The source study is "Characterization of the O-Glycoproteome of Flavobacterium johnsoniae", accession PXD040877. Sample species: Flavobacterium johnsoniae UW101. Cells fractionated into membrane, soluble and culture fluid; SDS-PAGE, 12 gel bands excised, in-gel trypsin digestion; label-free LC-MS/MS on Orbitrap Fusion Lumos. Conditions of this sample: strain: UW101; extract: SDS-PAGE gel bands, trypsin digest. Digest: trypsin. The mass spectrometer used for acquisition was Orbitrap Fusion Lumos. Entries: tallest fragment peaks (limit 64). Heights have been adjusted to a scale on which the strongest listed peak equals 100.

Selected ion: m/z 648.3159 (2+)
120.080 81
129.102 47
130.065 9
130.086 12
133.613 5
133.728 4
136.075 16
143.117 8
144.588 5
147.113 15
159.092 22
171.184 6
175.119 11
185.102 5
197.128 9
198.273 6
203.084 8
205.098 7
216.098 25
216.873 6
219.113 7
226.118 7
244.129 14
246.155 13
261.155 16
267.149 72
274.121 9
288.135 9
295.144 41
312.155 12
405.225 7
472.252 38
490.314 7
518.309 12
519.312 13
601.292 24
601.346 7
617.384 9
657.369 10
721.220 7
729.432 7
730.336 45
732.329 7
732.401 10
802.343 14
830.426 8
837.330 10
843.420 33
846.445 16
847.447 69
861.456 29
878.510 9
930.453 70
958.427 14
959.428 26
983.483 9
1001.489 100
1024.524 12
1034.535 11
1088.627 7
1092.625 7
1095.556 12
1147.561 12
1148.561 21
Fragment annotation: y(1) 175.119, y(2) 246.155, y(4) 472.252, y(5) 601.292, y(6) 730.336, y(7) 843.420, y(8) 930.453, y(9) 1001.489, y(10) 1148.561, b(2) 295.144, y(9)-H2O 983.483, a(2) 267.149, int FA 219.113, F immonium 120.080
Interpretation: FFASLEEPEAR
Confidence: 0.99
Error: -1.6 ppm
Matched intensity: 47%
Bond coverage: 9 of 10
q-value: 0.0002
Source protein: Enoyl-CoA hydratase/isomerase (Fjoh_3100, A5FFA9)
Position in protein: 232-242
Species: Flavobacterium johnsoniae
Neutral mass: 1294.617 Da
Order taken from the database: P8-E9